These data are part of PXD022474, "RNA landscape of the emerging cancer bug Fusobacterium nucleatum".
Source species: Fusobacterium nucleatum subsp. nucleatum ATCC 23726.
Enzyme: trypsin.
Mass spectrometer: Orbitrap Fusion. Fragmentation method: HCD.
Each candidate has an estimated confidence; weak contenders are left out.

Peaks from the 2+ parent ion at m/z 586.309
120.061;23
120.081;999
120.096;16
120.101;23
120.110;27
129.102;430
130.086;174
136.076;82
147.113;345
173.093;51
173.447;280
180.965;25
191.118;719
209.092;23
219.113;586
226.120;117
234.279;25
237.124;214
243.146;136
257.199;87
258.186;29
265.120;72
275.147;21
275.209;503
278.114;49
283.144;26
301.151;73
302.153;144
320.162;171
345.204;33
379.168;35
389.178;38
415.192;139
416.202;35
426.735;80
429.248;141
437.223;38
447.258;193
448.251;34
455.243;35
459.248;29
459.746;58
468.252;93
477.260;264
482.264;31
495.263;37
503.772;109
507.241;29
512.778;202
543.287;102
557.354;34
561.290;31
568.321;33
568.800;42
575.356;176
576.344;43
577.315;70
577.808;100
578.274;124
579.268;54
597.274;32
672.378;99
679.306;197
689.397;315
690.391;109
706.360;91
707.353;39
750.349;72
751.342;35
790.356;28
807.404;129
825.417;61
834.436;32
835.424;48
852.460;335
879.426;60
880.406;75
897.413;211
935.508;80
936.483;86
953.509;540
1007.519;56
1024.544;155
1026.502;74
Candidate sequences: {"FATYNKGDKK": "very high"}
PTMs: none
Theoretical neutral mass: 1170.6033 Da
Intensity explained: 76%
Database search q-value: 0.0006
Protein match: Major outer membrane protein (HMPREF0397_1003, D5RCR8)
Location: 251-260
Species: Fusobacterium nucleatum
Order not shown by the fragments: G7-D8
Matched peaks:
- 147.113: y1
- 275.209: y2
- 447.258: y4
- 575.356: y5
- 689.397: y6
- 345.204: y6^2
- 852.460: y7
- 426.735: y7^2
- 953.509: y8
- 477.260: y8^2
- 1024.544: y9
- 512.778: y9^2
- 219.113: b2
- 320.162: b3
- 597.274: b5
- 897.413: b8
- 129.102: y1-H2O
- 130.086: y1-NH3
- 257.199: y2-H2O
- 258.186: y2-NH3
- 429.248: y4-H2O
- 672.378: y6-NH3
- 835.424: y7-NH3
- 935.508: y8-H2O
- 936.483: y8-NH3
- 468.252: y8-H2O^2
- 1007.519: y9-NH3
- 503.772: y9-H2O^2
- 302.153: b3-H2O
- 579.268: b5-H2O
- 707.353: b6-H2O
- 191.118: a2
- 577.315: precursor-H2O^2
- 173.093: int AT
- 237.124: int TY-CO
- 243.146: int NK
- 265.120: int TY
- 278.114: int YN
- 301.151: int KGD
- 120.081: Imm-F
- 136.076: Imm-Y